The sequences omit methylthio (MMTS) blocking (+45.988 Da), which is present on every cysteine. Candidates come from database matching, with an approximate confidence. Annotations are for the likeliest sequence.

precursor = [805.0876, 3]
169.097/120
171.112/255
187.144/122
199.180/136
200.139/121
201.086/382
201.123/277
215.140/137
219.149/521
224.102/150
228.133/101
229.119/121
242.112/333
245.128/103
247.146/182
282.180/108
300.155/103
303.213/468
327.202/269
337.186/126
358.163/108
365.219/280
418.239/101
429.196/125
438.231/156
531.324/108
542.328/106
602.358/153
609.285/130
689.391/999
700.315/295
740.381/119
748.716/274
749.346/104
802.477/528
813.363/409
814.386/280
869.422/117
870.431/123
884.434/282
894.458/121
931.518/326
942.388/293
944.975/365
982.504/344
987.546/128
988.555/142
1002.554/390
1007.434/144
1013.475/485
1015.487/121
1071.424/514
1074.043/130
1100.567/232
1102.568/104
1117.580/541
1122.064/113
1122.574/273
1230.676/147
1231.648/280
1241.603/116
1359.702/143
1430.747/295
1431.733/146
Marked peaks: [(303.213, "y2"), (418.239, "y3"), (531.324, "y4"), (602.358, "y5"), (689.391, "y6"), (802.477, "y7"), (931.518, "y8"), (1002.554, "y9"), (1117.580, "y10"), (1359.702, "y12"), (1430.747, "y13"), (894.458, "y16++"), (944.975, "y17++"), (1122.064, "y21++"), (171.112, "b2"), (224.102, "int PGS-H2O"), (242.112, "int PGS"), (300.155, "int DIA"), (358.163, "int EDI"), (429.196, "int EDIA"), (1122.574, "y21++ isotope")]
Assignment: AVPGSITEDIAEIDAELSALDRK [99%]
Share of listed intensity explained: 40%
Cleavages seen: 14 of 22

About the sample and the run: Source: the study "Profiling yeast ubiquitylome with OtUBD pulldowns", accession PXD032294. Sample source (organism): Saccharomyces cerevisiae. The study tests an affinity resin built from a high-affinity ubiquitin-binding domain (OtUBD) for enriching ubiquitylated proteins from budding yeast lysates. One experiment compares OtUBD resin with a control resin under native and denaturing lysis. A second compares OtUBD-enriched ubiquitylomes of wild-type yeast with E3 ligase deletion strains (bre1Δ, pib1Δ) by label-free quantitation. Sample details: material: whole cell lysate, affinity pulldown eluate; medium: YPD; time: mid-exponential phase. Digested with trypsin. For these measurements the instrument was Q Exactive.